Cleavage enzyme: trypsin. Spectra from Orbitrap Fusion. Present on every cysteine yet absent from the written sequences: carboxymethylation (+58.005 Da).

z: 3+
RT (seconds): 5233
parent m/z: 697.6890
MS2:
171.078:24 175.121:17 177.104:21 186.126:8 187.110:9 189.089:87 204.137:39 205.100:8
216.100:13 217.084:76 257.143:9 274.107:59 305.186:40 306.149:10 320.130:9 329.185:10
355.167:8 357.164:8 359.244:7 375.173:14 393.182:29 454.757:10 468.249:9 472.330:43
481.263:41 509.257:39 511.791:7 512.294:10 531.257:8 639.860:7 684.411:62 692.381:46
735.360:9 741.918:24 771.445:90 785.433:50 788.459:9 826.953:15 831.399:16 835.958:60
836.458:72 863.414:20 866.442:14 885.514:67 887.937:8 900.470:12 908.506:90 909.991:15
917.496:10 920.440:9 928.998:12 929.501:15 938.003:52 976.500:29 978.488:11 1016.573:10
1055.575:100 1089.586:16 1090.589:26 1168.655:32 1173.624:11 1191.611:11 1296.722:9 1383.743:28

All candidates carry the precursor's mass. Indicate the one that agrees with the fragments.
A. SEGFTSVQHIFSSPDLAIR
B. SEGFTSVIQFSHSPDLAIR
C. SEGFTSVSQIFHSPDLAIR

Answer: C
In terms of matched b and y ions, the counts are 13 for A, 15 for B and 18 for C.

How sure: 0.99
Assigned peaks:
* 175.121 = y1
* 177.104 = internal GF-CO
* 187.110 = internal SV
* 189.089 = a2
* 205.100 = internal GF
* 216.100 = internal SQ
* 217.084 = b2
* 274.107 = b3
* 306.149 = internal GFT
* 329.185 = internal SQI
* 359.244 = y3
* 393.182 = internal GFTS
* 454.757 = y8++
* 472.330 = y4
* 639.860 = y11-H2O++
* 684.411 = y6
* 692.381 = y12++
* 741.918 = y13++
* 771.445 = y7
* 785.433 = y14++
* 826.953 = y15-H2O++
* 835.958 = y15++
* 836.458 = y15++ isotope
* 908.506 = y8
* 928.998 = y17-H2O++
* 929.501 = y17-H2O++ isotope
* 938.003 = y17++
* 1055.575 = y9
* 1168.655 = y10
* 1296.722 = y11
* 1383.743 = y12